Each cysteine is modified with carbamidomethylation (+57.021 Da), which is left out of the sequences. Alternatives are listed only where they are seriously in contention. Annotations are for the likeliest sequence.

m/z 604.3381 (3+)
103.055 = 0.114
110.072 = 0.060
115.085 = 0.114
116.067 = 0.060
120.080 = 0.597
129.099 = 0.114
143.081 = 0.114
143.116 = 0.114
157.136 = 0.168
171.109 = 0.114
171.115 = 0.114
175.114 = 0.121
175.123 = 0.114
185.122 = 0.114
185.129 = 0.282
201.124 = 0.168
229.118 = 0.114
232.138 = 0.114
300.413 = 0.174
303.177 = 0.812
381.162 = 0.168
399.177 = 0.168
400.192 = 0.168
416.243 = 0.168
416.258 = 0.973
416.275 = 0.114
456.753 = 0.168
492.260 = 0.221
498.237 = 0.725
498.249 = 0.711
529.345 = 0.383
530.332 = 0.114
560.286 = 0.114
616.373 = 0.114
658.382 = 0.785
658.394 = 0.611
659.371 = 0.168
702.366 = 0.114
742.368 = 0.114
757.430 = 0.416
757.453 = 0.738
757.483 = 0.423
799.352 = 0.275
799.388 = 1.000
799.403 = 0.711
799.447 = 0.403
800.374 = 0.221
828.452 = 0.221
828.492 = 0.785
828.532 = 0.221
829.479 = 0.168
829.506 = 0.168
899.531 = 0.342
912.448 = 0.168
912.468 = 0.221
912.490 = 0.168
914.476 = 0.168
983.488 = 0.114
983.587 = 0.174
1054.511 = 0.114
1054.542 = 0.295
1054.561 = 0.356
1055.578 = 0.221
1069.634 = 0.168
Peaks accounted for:
ion	m/z
y1	175.123
y2	232.138
y3	303.177
y4	416.258
y5	529.345
y6	658.394
y7	757.453
y8	828.492
y9	899.531
y11	1069.634
b3	399.177
b4	498.249
b6	742.368
b7	799.388
b7^2	400.192
b8	912.468
b9	983.488
b9^2	492.260
b10	1054.542
y16-18^2	828.452
b3-18	381.162
int. AA-28	115.085
int. AA	143.081
int. GL-28	143.116
int. LA-28	157.136
int. GL	171.115
int. LA	185.129
int. VE-28	201.124
int. VE	229.118
imm H	110.072
imm F	120.080
y8 isotope	829.506
Peptide: HFNVPFGLAAVELLAGR
Probability: 99%
Modified residues: none | Chemical formula: C85H131N23O21 | Backbone bonds with an ion: 13 of 16 | Neutral mass: 1809.992 Da

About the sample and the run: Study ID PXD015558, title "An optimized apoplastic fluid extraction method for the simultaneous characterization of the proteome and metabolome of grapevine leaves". This one is from Vitis vinifera. Recorded for this sample: material: leaf apoplastic fluid; extract: apoplastic proteins, methanol/ammonium acetate precipitated, in-gel trypsin digest. Proteins were cut into peptides with trypsin. Instrument = TripleTOF 6600.